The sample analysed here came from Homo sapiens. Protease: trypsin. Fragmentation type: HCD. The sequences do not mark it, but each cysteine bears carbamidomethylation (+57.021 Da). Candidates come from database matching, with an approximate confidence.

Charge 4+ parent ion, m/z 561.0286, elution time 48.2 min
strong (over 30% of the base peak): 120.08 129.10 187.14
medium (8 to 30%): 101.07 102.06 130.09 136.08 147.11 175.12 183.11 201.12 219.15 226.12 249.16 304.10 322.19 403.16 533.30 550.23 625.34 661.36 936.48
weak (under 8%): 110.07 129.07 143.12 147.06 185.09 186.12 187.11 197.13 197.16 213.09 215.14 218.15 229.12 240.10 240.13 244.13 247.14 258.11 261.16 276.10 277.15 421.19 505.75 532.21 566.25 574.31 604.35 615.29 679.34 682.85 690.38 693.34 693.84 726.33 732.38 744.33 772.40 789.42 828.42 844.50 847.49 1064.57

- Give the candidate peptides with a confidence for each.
  (+43.01)-FVMEVEVDGQKFQGAGSNKK
ID confidence: 98%

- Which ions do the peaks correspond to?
  101.07 (imm Q) | 102.06 (imm E) | 120.08 (imm F) | 129.10 (y1-H2O) | 130.09 (y1-NH3) | 147.11 (y1) | 421.19 (b3) | 533.30 (y5) | 550.23 (b4) | 625.34 (y12++) | 661.36 (y7) | 682.85 (y13++) | 732.38 (y14++) | 772.40 (y8-NH3) | 789.42 (y8) | 936.48 (y9) | 1064.57 (y10)